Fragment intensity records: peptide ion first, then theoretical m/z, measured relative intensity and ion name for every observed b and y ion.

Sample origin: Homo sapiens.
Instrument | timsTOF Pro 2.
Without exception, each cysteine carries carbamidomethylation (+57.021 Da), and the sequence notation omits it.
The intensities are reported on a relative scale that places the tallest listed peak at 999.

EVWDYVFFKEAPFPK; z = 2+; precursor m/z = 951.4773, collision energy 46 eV
(244.166, 824) = y2
(391.234, 708) = y3
(415.198, 737) = b3
(488.287, 776) = y4
(530.225, 359) = b4
(559.324, 718) = y5
(688.366, 330) = y6
(693.288, 727) = b5
(792.356, 999) = b6
(816.461, 718) = y7
(939.425, 417) = b7
(963.530, 369) = y8
(1086.493, 213) = b8
(1110.598, 824) = y9
(1209.667, 427) = y10
(1214.588, 116) = b9
(1343.631, 951) = b10
(1372.730, 621) = y11
(1487.757, 349) = y12
(1658.789, 553) = b13

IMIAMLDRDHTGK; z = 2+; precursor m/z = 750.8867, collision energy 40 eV
(245.132, 999) = b2
(358.216, 463) = b3
(429.253, 598) = b4
(442.241, 690) = y4
(557.268, 515) = y5
(713.369, 649) = y6
(788.404, 741) = b7
(828.396, 525) = y7
(941.480, 433) = y8
(944.506, 93) = b8
(1059.533, 773) = b9
(1072.520, 309) = y9
(1143.557, 494) = y10
(1196.591, 113) = b10
(1256.642, 700) = y11

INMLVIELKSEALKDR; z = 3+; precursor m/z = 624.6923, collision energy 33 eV
(228.134, 356) = b2
(359.175, 896) = b3
(418.241, 804) = y3
(472.259, 488) = b4
(531.325, 419) = y4
(594.833, 597) = y10(2+)
(602.362, 304) = y5
(651.375, 477) = y11(2+)
(684.411, 368) = b6
(700.909, 431) = y12(2+)
(731.405, 52) = y6
(757.451, 580) = y13(2+)
(818.437, 431) = y7
(822.971, 402) = y14(2+)
(879.993, 999) = y15(2+)
(946.532, 109) = y8
(1059.616, 316) = y9
(1188.658, 316) = y10
(1301.742, 247) = y11
(1400.811, 396) = y12

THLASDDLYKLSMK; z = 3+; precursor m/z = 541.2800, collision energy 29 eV
(239.114, 768) = b2
(352.198, 634) = b3
(365.185, 884) = y3
(423.235, 817) = b4
(510.267, 586) = b5
(556.786, 788) = y9(2+)
(600.302, 682) = y10(2+)
(606.364, 365) = y5
(625.294, 96) = b6
(635.821, 999) = y11(2+)
(692.363, 855) = y12(2+)
(738.364, 807) = b13(2+)
(740.321, 423) = b7
(769.428, 115) = y6
(853.405, 653) = b8
(1016.468, 384) = b9

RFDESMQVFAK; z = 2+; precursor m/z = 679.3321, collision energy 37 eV
(548.246, 975) = b4
(635.278, 785) = b5
(766.319, 880) = b6
(894.377, 999) = b7
(993.446, 571) = b8
(1211.551, 892) = b10